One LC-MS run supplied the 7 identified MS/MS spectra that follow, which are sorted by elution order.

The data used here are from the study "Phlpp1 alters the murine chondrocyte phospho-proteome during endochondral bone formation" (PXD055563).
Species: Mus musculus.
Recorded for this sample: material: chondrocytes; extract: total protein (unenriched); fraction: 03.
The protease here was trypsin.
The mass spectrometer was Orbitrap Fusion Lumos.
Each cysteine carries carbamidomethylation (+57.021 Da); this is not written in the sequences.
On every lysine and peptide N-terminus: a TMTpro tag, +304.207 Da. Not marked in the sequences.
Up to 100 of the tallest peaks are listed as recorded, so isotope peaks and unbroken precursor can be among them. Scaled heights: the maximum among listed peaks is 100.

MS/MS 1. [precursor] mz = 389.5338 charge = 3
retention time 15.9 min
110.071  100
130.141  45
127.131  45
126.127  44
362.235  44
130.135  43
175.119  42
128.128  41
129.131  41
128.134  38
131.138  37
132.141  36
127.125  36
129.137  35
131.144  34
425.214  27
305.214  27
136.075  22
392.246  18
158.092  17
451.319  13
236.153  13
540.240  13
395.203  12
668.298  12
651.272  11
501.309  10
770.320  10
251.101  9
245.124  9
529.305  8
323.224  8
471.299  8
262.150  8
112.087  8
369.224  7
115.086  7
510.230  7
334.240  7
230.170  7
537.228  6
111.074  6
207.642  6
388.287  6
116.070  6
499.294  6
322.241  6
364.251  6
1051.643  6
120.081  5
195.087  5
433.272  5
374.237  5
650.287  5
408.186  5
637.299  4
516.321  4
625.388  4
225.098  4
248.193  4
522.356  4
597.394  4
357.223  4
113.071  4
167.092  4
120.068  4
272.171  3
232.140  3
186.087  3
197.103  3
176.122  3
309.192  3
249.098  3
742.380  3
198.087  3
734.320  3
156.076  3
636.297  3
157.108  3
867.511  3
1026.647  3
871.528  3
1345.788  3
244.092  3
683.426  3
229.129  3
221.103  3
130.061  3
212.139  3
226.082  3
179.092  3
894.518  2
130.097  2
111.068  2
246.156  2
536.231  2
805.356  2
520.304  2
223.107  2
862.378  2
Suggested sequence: QSHDYGR, probability 99%
Calculated monoisotopic mass: 1165.5801 Da; Precursor error: -0.4 ppm; Share of listed intensity explained: 62%; Observed mass: 1165.580 Da
Explained peaks: imm(H) (110.07); imm(H) isotope (111.07); imm(R-NH3) (112.09); reporter (126.13); reporter (127.13); reporter (127.13); reporter (128.13); reporter (128.13); reporter (129.13); reporter (129.14); reporter (130.14); reporter (130.14); reporter (131.14); reporter (131.14); reporter (132.14); imm(Y) (136.08); y1-H2O (157.11); y1-NH3 (158.09); y1 (175.12); y1 isotope (176.12); y2 (232.14); cleaved tag (305.21); y3 (395.20); b1 (433.27); y4 (510.23); b2 (520.30); y6 (734.32)

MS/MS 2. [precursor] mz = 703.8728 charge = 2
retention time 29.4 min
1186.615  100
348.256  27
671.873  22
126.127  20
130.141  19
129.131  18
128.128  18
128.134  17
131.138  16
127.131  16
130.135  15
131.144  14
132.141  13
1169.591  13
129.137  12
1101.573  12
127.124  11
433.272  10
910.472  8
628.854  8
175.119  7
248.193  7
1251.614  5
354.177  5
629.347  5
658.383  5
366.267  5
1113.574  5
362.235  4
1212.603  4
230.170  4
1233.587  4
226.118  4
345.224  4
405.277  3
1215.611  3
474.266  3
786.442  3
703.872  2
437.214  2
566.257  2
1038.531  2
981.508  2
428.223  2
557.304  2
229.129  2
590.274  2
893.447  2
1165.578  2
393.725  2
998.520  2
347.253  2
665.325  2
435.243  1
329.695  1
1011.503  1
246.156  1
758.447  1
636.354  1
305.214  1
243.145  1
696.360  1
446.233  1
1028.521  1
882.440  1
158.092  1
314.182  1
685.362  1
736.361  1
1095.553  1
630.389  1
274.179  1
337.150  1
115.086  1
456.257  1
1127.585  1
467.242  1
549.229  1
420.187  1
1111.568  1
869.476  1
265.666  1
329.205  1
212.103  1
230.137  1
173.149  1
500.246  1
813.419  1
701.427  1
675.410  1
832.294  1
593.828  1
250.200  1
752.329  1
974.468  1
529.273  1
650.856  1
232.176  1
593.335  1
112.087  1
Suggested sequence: GAPQQM[+15.9949]EVAR, probability 90%
Calculated monoisotopic mass: 1405.7308 Da; Precursor error: +0.1 ppm; Share of listed intensity explained: 52%; Observed mass: 1405.731 Da
Explained peaks: imm(R-NH3) (112.09); reporter (126.13); reporter (127.12); reporter (127.13); reporter (128.13); reporter (128.13); reporter (129.13); reporter (129.14); reporter (130.14); reporter (130.14); reporter (131.14); reporter (131.14); reporter (132.14); y1-NH3 (158.09); y1 (175.12); y2-NH3 (229.13); y2 (246.16); cleaved tag (305.21); y3 (345.22); b1 (362.24); a2 (405.28); b2 (433.27); y4-H2O (456.26); y4 (474.27); y5-CH4SO (557.30); a4 (630.39); b4 (658.38); parent-CH4SO++ (671.87); y6-CH4SO (685.36); parent++ (703.87); a5 (758.45); b5 (786.44); y7-CH4SO (813.42); b6-CH4SO (869.48); y8-CH4SO (910.47); y8 (974.47); y9-CH4SO (981.51); b7-CH4SO (998.52)

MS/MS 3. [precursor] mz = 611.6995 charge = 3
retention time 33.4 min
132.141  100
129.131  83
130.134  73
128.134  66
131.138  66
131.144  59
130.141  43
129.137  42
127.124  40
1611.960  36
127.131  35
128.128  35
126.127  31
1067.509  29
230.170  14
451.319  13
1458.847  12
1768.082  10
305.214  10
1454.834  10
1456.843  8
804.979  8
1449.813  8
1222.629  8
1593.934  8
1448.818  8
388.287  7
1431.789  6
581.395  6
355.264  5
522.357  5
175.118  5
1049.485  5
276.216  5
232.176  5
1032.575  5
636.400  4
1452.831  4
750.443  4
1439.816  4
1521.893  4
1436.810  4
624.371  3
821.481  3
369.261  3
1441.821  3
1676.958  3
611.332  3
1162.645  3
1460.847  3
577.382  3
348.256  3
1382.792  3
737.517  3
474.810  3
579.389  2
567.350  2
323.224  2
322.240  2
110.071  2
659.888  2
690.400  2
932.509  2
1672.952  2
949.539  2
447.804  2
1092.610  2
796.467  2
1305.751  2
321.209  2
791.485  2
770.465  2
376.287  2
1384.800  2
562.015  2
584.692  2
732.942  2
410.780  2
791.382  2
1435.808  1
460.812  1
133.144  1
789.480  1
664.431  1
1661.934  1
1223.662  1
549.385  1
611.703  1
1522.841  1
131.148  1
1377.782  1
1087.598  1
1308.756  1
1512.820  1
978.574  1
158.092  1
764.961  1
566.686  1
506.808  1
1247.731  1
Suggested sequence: KM[+15.9949]QANNAK, probability 90%
Calculated monoisotopic mass: 1832.0760 Da; Precursor error: +0.4 ppm; Share of listed intensity explained: 71%; Observed mass: 1832.077 Da
Explained peaks: reporter (126.13); reporter (127.12); reporter (127.13); reporter (128.13); reporter (128.13); reporter (129.13); reporter (129.14); reporter (130.13); reporter (130.14); reporter (131.14); reporter (131.14); reporter (131.15); reporter (132.14); reporter (133.14); cleaved tag (305.21); b1++ (369.26); y1 (451.32); b3++ (506.81); y2 (522.36); parent+++ (611.70); y3 (636.40); b1 (737.52); y4 (750.44); y5 (821.48); y6-NH3 (932.51); y6 (949.54); y7-CH4SO (1032.58); b6-CH4SO (1247.73)

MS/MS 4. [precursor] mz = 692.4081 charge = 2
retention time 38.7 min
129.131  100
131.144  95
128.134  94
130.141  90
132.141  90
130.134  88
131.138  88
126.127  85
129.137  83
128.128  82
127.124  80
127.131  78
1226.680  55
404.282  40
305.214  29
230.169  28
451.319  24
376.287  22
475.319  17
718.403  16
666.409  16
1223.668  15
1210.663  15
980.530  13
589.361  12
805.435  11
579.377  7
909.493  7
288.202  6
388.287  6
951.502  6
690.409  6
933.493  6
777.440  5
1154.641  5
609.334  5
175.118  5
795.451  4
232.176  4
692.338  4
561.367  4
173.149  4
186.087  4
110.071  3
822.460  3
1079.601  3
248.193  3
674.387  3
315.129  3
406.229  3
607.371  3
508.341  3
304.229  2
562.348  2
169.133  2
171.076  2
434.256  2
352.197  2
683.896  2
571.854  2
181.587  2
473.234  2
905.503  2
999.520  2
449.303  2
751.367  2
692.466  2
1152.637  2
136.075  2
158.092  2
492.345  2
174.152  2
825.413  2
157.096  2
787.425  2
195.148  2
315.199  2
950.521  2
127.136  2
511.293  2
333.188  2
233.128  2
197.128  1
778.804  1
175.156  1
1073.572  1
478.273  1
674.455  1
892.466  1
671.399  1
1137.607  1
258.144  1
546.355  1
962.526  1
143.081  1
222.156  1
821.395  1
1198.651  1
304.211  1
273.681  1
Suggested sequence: VANESQK, probability 99%
Calculated monoisotopic mass: 1382.8015 Da; Precursor error: +0.1 ppm; Share of listed intensity explained: 84%; Observed mass: 1382.802 Da
Explained peaks: reporter (126.13); reporter (127.12); reporter (127.13); reporter (127.14); reporter (128.13); reporter (128.13); reporter (129.13); reporter (129.14); reporter (130.13); reporter (130.14); reporter (131.14); reporter (131.14); reporter (132.14); int AN-CO (158.09); int AN (186.09); cleaved tag (305.21); int ANE (315.13); a1 (376.29); b1 (404.28); y1 (451.32); b2 (475.32); a3 (561.37); y2-NH3 (562.35); y2 (579.38); b3 (589.36); y3 (666.41); parent-NH3++ (683.90); a4 (690.41); b4 (718.40); y4-H2O (777.44); b5-H2O (787.43); y4 (795.45); b5 (805.44); y5-NH3 (892.47); a6 (905.50); y5 (909.49); b6 (933.49); y6-H2O (962.53); y6 (980.53)

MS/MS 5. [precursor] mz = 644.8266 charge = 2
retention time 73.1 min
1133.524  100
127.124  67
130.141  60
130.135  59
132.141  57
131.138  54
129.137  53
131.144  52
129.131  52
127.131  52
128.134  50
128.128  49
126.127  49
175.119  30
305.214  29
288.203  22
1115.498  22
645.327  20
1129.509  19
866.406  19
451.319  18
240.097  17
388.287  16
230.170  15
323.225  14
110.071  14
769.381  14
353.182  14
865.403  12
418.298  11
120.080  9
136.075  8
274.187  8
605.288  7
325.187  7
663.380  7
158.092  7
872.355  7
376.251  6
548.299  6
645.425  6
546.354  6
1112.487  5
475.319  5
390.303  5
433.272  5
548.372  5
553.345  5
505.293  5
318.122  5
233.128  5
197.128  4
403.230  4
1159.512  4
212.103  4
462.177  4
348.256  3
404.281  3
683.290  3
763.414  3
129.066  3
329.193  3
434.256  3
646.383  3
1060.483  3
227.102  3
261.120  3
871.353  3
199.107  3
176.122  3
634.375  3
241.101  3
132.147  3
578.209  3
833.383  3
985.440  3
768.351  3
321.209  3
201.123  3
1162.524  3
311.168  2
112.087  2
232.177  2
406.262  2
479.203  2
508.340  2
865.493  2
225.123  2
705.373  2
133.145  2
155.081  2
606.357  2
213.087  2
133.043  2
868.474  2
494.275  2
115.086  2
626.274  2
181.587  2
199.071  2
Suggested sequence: LGMGFGSCR, probability 90%
Calculated monoisotopic mass: 1287.6389 Da; Precursor error: -0.2 ppm; Share of listed intensity explained: 60%; Observed mass: 1287.639 Da
Explained peaks: imm(R-NH3) (112.09); imm(F) (120.08); reporter (126.13); reporter (127.12); reporter (127.13); reporter (128.13); reporter (128.13); reporter (129.13); reporter (129.14); reporter (130.14); reporter (130.14); reporter (131.14); reporter (131.14); reporter (132.14); reporter (132.15); imm(C(cam)) (133.04); reporter (133.15); y1-NH3 (158.09); y1 (175.12); y1 isotope (176.12); cleaved tag (305.21); y2-NH3 (318.12); a1 (390.30); b1 (418.30); y4-NH3 (462.18); b2 (475.32); y4 (479.20); b3 (606.36); y5 (626.27); b4 (663.38); y6 (683.29); y8 (871.35)

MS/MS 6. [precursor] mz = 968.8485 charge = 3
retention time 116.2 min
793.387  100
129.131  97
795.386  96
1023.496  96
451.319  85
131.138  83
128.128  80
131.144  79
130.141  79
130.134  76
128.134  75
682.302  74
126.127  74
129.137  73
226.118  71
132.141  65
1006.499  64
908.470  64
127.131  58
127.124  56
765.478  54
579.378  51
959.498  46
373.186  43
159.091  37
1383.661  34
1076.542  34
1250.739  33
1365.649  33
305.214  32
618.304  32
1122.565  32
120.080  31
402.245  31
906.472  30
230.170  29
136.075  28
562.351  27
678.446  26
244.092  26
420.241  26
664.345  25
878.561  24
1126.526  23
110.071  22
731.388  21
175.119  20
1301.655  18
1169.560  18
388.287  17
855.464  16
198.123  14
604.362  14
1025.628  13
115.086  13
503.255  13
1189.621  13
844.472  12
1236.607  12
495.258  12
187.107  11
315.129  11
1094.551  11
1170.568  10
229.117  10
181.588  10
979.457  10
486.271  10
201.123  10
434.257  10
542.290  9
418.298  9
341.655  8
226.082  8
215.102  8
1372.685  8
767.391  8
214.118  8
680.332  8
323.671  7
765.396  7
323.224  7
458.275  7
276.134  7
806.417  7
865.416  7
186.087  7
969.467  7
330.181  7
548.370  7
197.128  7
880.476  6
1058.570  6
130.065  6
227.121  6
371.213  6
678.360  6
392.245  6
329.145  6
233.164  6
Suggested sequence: DM[+15.9949]DLIDVNEAFAPQFLSVQK, probability 99%
Calculated monoisotopic mass: 2903.5236 Da; Precursor error: +0.0 ppm; Share of listed intensity explained: 67%; Observed mass: 2903.524 Da
Explained peaks: imm(F) (120.08); reporter (126.13); reporter (127.12); reporter (127.13); reporter (128.13); reporter (128.13); reporter (129.13); reporter (129.14); reporter (130.13); reporter (130.14); reporter (131.14); reporter (131.14); reporter (132.14); cleaved tag (305.21); int NEA (315.13); int DVN (329.15); int PQF (373.19); a1 (392.25); b1 (420.24); y1 (451.32); int PQFL (486.27); y2-NH3 (562.35); y2 (579.38); b3-CH4SO (618.30); y3 (678.45); b3 (682.30); b4-CH4SO (731.39); y4 (765.48); a4 (767.39); b4 (795.39); b5-CH4SO (844.47); y5 (878.56); a5 (880.48); b5 (908.47); b6-CH4SO (959.50); b6 (1023.50); y6 (1025.63); b7-CH4SO (1058.57); b7 (1122.57); b8 (1236.61); y8 (1250.74); b9-CH4SO (1301.66); b9 (1365.65); b10-CH4SO (1372.69)
Probably mixed in: ETEEITSLWQGSLFNANYDVQR, charge 3, m/z 968.82; its peaks: y1 (175.12); y3 (402.25); b3 (664.35); y5 (680.33); b4 (793.39); y7 (865.42); b5 (906.47); y8 (979.46); b7 (1094.55); y9 (1126.53); y12 (1383.66)

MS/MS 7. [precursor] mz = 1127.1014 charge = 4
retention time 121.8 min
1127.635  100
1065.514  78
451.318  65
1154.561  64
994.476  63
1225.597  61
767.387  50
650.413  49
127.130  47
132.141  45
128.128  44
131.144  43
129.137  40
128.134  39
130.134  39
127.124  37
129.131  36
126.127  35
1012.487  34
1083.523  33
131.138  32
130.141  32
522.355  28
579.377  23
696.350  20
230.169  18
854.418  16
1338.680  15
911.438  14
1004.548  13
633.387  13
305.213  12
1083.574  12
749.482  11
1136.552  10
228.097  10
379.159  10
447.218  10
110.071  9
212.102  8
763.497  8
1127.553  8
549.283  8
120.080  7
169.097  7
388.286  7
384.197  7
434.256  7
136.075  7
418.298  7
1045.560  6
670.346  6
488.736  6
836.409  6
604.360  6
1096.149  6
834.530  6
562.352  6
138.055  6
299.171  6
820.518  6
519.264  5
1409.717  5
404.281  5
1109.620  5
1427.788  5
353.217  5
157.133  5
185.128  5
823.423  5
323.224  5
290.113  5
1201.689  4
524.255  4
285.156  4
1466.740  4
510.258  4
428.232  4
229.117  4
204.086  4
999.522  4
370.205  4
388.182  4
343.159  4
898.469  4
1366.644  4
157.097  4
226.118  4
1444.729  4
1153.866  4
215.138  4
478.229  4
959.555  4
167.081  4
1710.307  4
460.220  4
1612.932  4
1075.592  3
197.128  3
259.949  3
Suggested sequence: EDFASGTAAALAGGVTMVCAMPNTRPPIIDAPALALAQK, probability 90%
Calculated monoisotopic mass: 4504.3777 Da; Precursor error: -0.3 ppm; Share of listed intensity explained: 74%; Observed mass: 4504.376 Da
Explained peaks: imm(F) (120.08); reporter (126.13); reporter (127.12); reporter (127.13); reporter (128.13); reporter (128.13); reporter (129.13); reporter (129.14); reporter (130.13); reporter (130.14); reporter (131.14); reporter (131.14); reporter (132.14); int GV (157.10); int AL-CO (157.13); int AP (169.10); int AL (185.13); int PN (212.10); int ID (229.12); int AGGV (285.16); int LAGG (299.17); cleaved tag (305.21); int APAL (353.22); b1 (434.26); y1 (451.32); b2 (549.28); y2-NH3 (562.35); y2 (579.38); y3-NH3 (633.39); y3 (650.41); b3 (696.35); y4 (763.50); b4 (767.39); y5 (834.53); b5-H2O (836.41); b5 (854.42); b6 (911.44); b7-H2O (994.48); b7 (1012.49); b8-H2O (1065.51); b8 (1083.52); b9-H2O (1136.55); b9 (1154.56); b10 (1225.60); b11 (1338.68); b12 (1409.72); b13 (1466.74)